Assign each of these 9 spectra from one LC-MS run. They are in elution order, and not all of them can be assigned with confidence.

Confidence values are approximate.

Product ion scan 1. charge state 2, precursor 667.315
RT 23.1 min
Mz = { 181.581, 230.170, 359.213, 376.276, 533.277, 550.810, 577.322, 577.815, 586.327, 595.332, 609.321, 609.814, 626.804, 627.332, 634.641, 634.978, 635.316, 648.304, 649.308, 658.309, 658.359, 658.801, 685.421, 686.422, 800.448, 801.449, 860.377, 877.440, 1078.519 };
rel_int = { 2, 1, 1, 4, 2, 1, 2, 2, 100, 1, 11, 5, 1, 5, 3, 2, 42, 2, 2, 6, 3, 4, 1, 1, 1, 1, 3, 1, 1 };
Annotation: 230.170 (cleaved tag), 359.213 (b1), 376.276 (y1), 635.316 (prec-CH4SO++), 658.309 (prec-H2O++), 658.801 (prec-NH3++), 860.377 (b6-H3PO4), 877.440 (y6-H3PO4)
Best hit: (tmt)-ENGM(ox)NS(ph)K(tmt) [0.90]
Cleavages seen: 2 of 6; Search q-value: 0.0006; Species: Plasmodium falciparum; Precursor neutral mass: 1332.615 Da; Order not fixed by the main ion series: N2-S6

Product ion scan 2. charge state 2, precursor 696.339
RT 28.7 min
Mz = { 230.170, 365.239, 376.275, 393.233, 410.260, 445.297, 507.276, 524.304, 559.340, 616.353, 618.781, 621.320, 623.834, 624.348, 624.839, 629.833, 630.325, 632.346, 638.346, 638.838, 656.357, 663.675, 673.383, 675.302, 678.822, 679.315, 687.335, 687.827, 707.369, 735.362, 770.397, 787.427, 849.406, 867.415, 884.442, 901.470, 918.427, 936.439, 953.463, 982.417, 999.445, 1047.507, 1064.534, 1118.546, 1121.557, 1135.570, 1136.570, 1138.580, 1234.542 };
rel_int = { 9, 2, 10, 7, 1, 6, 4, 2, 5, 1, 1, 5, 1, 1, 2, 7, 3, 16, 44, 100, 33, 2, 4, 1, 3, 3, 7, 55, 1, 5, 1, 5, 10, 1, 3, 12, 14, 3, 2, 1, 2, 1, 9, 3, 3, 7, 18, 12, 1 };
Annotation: 230.170 (cleaved tag), 365.239 (a1), 376.275 (y1), 393.233 (b1), 445.297 (y2-H3PO4), 507.276 (b2), 559.340 (y3-H3PO4), 621.320 (b3), 673.383 (y4-H3PO4), 687.335 (prec-H2O++), 687.827 (prec-NH3++), 707.369 (a4), 735.362 (b4), 787.427 (y5-H3PO4), 849.406 (b5), 901.470 (y6-H3PO4), 918.427 (b6-H3PO4), 982.417 (y6-NH3), 999.445 (y6)
Best hit: (tmt)-YNNNNS(ph)K(tmt) [0.99]
Cleavages seen: 6 of 6; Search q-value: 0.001; Precursor neutral mass: 1390.663 Da; Order not fixed by the main ion series: none

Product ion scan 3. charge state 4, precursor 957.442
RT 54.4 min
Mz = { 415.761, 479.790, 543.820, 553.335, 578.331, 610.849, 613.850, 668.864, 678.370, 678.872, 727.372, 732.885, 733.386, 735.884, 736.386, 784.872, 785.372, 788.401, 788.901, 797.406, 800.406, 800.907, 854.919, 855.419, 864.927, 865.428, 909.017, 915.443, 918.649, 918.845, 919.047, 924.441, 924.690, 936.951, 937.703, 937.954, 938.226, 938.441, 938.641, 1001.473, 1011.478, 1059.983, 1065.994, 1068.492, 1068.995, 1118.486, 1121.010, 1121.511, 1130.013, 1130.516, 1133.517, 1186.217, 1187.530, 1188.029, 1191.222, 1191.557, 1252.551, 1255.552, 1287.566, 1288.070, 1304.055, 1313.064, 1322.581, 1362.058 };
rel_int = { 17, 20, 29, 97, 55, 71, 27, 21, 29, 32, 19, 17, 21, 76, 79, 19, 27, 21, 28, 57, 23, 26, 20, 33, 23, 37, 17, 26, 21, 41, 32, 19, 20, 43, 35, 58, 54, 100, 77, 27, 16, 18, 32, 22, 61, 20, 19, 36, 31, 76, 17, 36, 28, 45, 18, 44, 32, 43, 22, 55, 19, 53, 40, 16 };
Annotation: 415.761 (b3++), 479.790 (b4++), 543.820 (b5++), 553.335 (y5++), 578.331 (b6-H3PO4++), 610.849 (y6++), 613.850 (b7-H3PO4++), 678.370 (b8-H3PO4++), 678.872 (b8-H3PO4++ 13C), 732.885 (y8++), 733.386 (y8++ 13C), 735.884 (b9-H3PO4++), 736.386 (b9-H3PO4++ 13C), 784.872 (b9++), 785.372 (b9++ 13C), 788.401 (y9-H2O++), 788.901 (y9-H2O++ 13C), 797.406 (y9++), 800.406 (b10-H3PO4++), 800.907 (b10-H3PO4++ 13C), 854.919 (y10++), 855.419 (y10++ 13C), 864.927 (b11-H3PO4++), 865.428 (b11-H3PO4++ 13C), 1068.492 (b14-H3PO4++), 1121.010 (y14-H2O++), 1121.511 (y14-NH3++), 1130.013 (y14++), 1130.516 (y14++ 13C), 1187.530 (y15++), 1188.029 (y15++ 13C), 1287.566 (y17++), 1288.070 (y17++ 13C), 1362.058 (y18-H2O++)
Best hit: (tmt)-K(tmt)NEQQS(ph)AEDEEEYDEEDDNEEK(tmt)K(tmt) [0.99]
Cleavages seen: 11 of 22; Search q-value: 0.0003; Species: Plasmodium falciparum; Precursor neutral mass: 3825.739 Da; Order not fixed by the main ion series: K1-E3, A7-E8, E10-Y13, E16-D17, N19-K23

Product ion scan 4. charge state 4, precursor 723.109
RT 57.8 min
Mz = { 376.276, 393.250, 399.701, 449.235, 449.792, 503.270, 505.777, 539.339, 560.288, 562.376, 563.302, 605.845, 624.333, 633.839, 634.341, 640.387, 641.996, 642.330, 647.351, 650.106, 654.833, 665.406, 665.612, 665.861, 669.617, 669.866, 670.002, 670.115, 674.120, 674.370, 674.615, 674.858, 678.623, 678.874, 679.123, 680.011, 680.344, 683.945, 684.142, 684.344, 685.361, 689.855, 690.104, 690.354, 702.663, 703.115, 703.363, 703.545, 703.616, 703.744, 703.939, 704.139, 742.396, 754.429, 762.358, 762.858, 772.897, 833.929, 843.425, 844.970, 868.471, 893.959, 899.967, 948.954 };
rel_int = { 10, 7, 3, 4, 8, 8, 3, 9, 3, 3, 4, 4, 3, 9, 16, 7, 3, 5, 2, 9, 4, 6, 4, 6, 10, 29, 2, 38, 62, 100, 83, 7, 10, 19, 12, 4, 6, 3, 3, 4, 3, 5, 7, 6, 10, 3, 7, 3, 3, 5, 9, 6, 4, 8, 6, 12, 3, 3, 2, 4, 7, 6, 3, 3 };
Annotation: 376.276 (y1), 393.250 (b3-H3PO4++), 449.792 (b4-H3PO4++), 503.270 (y6++), 539.339 (y2), 563.302 (b5++), 624.333 (y8++), 640.387 (y3), 654.833 (b7-H3PO4++), 684.344 (y9-NH3++), 742.396 (y10++), 754.429 (y4), 772.897 (b9-H3PO4++), 833.929 (y12-H3PO4++), 868.471 (y5), 893.959 (b11-H3PO4++)
Best hit: (tmt)-EK(tmt)S(ph)IENS(ph)VHLEHNNTYK(tmt) [0.90]
Cleavages seen: 9 of 16; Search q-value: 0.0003; Species: Plasmodium falciparum; Precursor neutral mass: 2888.407 Da; Order not fixed by the main ion series: E1-E5, N6-S7, V8-H9, L10-E11

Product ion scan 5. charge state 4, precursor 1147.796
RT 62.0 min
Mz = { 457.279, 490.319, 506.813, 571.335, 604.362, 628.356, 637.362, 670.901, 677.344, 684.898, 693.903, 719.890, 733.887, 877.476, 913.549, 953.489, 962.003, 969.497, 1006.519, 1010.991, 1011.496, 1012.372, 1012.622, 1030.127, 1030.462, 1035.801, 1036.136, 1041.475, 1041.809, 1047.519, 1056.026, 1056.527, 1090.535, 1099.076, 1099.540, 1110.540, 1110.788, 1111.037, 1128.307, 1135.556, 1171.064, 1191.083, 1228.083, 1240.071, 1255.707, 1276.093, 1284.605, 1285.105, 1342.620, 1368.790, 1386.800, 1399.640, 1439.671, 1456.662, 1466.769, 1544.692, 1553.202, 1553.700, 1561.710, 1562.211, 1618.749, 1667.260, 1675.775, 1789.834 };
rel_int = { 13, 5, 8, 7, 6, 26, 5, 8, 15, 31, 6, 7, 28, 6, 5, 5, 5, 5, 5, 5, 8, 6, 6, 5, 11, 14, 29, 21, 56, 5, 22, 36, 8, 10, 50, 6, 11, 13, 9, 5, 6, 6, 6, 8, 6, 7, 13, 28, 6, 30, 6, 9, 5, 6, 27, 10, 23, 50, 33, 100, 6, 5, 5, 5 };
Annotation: 457.279 (b4-H3PO4++), 490.319 (y2), 506.813 (b5-H3PO4++), 571.335 (b6-H3PO4++), 604.362 (y3), 628.356 (b7-H3PO4++), 677.344 (b7++), 684.898 (b8-H3PO4++), 733.887 (b8++), 877.476 (y5), 913.549 (b4-H3PO4), 962.003 (b13-H3PO4++), 1006.519 (y6), 1010.991 (b13++), 1011.496 (b13++ 13C), 1012.622 (b5-H3PO4), 1041.475 (y23+++), 1041.809 (y23+++ 13C), 1047.519 (y14-NH3++), 1056.026 (y14++), 1056.527 (y14++ 13C), 1135.556 (y7), 1255.707 (b7-H3PO4), 1276.093 (y18-NH3++), 1284.605 (y18++), 1285.105 (y18++ 13C), 1368.790 (b8-H3PO4), 1466.769 (b8), 1553.202 (y23-NH3++), 1553.700 (y23-NH3++ 13C), 1561.710 (y23++), 1562.211 (y23++ 13C)
Best hit: (tmt)-K(tmt)NET(ph)VENIPNNNDNNNDSSSNNK(tmt)EEEC(cam)LNNK(tmt) [0.90]
Cleavages seen: 9 of 30; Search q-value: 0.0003; Species: Plasmodium falciparum; Precursor neutral mass: 4587.155 Da; Order not fixed by the main ion series: K1-N7, P9-D13, N14-D17, S18-E24, C27-L28, N30-K31

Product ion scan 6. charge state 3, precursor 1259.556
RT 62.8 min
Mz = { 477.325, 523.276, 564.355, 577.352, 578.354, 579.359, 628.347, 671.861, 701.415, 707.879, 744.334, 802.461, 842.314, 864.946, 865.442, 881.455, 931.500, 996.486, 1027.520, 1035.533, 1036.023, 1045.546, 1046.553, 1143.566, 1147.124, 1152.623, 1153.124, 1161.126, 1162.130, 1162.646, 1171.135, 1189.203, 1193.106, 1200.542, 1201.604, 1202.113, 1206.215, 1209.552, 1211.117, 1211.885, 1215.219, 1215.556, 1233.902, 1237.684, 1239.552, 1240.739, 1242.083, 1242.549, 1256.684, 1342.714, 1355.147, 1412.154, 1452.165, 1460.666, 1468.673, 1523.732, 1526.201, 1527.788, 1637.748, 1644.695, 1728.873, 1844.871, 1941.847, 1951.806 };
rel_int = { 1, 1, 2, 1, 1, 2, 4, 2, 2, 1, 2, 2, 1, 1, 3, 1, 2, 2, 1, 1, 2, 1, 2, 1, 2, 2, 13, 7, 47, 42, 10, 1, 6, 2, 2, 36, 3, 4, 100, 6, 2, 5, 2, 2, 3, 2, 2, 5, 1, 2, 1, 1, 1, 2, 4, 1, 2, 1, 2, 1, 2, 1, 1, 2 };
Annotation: 477.325 (y2), 523.276 (y7++), 564.355 (y3), 628.347 (y9++), 671.861 (y10++), 701.415 (y4), 744.334 (b5-H3PO4), 802.461 (y5), 842.314 (b5), 864.946 (y14++), 931.500 (y6), 1035.533 (y17++), 1045.546 (y7), 1046.553 (y7 13C), 1143.566 (y19++), 1237.684 (y9-H2O), 1342.714 (y10), 1527.788 (y12), 1728.873 (y14)
Best hit: (tmt)-NS(ph)SEDNNC(cam)NFSENNISNNASPINETHSTK(tmt) [0.45]; (tmt)-NSS(ph)EDNNC(cam)NFSENNISNNASPINETHSTK(tmt) [0.45]
Same sequence; the site is what is uncertain.
Species: Plasmodium falciparum; Precursor neutral mass: 3775.646 Da

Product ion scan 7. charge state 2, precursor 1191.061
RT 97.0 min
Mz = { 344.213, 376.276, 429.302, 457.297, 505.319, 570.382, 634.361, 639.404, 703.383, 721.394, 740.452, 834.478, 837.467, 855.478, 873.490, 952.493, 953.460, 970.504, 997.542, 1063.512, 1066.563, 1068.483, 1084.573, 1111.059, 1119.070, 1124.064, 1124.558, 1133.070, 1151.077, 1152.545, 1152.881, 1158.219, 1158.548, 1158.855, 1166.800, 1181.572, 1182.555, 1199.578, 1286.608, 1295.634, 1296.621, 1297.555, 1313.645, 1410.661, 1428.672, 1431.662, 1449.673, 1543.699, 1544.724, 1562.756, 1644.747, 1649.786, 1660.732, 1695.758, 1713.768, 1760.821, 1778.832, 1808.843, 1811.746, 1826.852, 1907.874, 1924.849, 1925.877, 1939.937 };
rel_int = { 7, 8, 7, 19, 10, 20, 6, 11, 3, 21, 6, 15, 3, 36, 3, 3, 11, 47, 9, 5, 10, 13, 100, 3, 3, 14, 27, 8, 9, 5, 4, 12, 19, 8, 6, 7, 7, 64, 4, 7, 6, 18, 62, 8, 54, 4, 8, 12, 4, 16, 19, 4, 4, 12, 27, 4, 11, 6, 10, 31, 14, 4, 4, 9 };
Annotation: 344.213 (b1), 376.276 (y1), 429.302 (a2), 457.297 (b2), 505.319 (y2), 570.382 (b3), 634.361 (y3), 639.404 (b4-H3PO4), 703.383 (y4-H2O), 721.394 (y4), 740.452 (b5-H3PO4), 834.478 (y5), 855.478 (b6-H3PO4), 953.460 (b6), 970.504 (b7-H3PO4), 997.542 (y6), 1066.563 (y7-H2O), 1068.483 (b7), 1084.573 (y7), 1182.555 (prec-NH3++), 1286.608 (b10-H3PO4), 1295.634 (y9-H2O), 1296.621 (y9-NH3), 1297.555 (b9), 1313.645 (y9), 1410.661 (y10-H2O), 1428.672 (y10), 1449.673 (b11-H3PO4), 1543.699 (y11), 1562.756 (b12-H3PO4), 1644.747 (y12), 1649.786 (b13-H3PO4), 1660.732 (b12), 1713.768 (y13-H3PO4), 1778.832 (b14-H3PO4), 1811.746 (y13), 1826.852 (y14-H3PO4), 1907.874 (b15-H3PO4), 1939.937 (y15-H3PO4)
Best hit: (tmt)-NIIS(ph)TDDNDSYLSEEK(tmt) [0.95]
Cleavages seen: 14 of 15; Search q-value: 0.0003; Species: Plasmodium falciparum; Precursor neutral mass: 2380.107 Da; Order not fixed by the main ion series: N8-D9

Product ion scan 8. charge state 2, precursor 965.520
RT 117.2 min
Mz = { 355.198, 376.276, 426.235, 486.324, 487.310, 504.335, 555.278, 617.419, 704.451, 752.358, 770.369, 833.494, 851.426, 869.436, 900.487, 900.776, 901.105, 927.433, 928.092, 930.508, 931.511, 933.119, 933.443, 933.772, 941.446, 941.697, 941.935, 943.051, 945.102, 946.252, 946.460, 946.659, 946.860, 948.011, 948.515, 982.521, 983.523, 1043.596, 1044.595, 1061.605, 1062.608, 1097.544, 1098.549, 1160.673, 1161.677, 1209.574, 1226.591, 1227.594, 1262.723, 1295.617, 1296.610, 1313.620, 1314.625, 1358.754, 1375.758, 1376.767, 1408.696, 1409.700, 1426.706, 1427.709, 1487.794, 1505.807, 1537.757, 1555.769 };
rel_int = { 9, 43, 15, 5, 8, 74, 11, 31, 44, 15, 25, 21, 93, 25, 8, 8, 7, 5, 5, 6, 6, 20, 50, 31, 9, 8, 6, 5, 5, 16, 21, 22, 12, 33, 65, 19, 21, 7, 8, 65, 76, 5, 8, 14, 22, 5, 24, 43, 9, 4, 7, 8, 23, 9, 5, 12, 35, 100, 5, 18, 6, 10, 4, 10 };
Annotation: 355.198 (b3), 376.276 (y1), 426.235 (b4), 486.324 (y2-H2O), 487.310 (y2-NH3), 504.335 (y2), 555.278 (b5), 617.419 (y3), 704.451 (y4), 752.358 (b7-H2O), 770.369 (b7), 833.494 (y5), 851.426 (b8-H2O), 869.436 (b8), 900.487 (y14-NH3++), 930.508 (y6-H2O), 931.511 (y6-H2O 13C), 948.515 (y6), 982.521 (b9), 983.523 (b9 13C), 1043.596 (y7-H2O), 1044.595 (y7-H2O 13C), 1061.605 (y7), 1062.608 (y7 13C), 1097.544 (b10), 1160.673 (y8), 1209.574 (b11-NH3), 1226.591 (b11), 1295.617 (b12-H2O), 1313.620 (b12), 1375.758 (y10), 1408.696 (b13-H2O), 1426.706 (b13)
Best hit: (ac)-AQLAENTVLDESIQK(tmt) [0.99]
Cleavages seen: 11 of 14; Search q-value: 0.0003; Species: Plasmodium falciparum; Precursor neutral mass: 1929.025 Da; Order not fixed by the main ion series: A1-L3, N6-T7

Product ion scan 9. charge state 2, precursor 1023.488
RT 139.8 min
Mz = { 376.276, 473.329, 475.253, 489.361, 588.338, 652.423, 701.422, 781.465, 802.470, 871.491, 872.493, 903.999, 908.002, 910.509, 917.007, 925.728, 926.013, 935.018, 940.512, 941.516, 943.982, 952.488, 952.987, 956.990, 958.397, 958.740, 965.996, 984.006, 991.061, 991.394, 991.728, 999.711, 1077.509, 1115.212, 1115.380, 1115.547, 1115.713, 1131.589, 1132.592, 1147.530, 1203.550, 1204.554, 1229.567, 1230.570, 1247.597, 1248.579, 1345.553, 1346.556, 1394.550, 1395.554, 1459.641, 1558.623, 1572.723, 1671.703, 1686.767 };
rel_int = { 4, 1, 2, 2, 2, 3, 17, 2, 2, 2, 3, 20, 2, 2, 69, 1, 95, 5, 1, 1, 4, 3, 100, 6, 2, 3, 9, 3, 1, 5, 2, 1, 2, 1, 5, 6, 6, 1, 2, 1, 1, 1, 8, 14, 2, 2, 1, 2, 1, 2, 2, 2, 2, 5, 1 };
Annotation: 376.276 (y1), 475.253 (b2), 489.361 (y2), 588.338 (b3), 652.423 (y3), 701.422 (b4), 781.465 (y4), 802.470 (b5), 871.491 (b6-H3PO4), 872.493 (b6-H3PO4 13C), 910.509 (y5), 1077.509 (y6), 1345.553 (y8), 1346.556 (y8 13C), 1394.550 (b9), 1459.641 (b10-H3PO4), 1572.723 (b11-H3PO4)
Best hit: (tmt)-MNLITS(ph)S(ph)EEYLK(tmt) [0.90]
Cleavages seen: 10 of 11; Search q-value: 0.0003; Species: Plasmodium falciparum; Precursor neutral mass: 2044.961 Da; Order not fixed by the main ion series: M1-N2

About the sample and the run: Sample from Plasmodium falciparum 3D7. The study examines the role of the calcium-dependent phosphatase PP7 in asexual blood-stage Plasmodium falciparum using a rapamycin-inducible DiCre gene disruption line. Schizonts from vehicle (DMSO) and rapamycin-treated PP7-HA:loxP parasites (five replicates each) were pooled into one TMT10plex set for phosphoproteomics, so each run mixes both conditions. The sample: strain: 3D7 DiCre PP7-HA:loxP; material: schizonts (saponin-lysed parasite pellet); medium: RPMI 1640 with Albumax II in human erythrocytes; extract: SMOAC phosphopeptide enrichment, basic reversed-phase fractionation; tmt channels: vehicle (DMSO) vs rapamycin-induced PP7 disruption, 5 each; fraction: fraction 4. Digestion of the proteins employed trypsin. The measurements used Orbitrap Eclipse as the mass spectrometer and CID for fragmentation.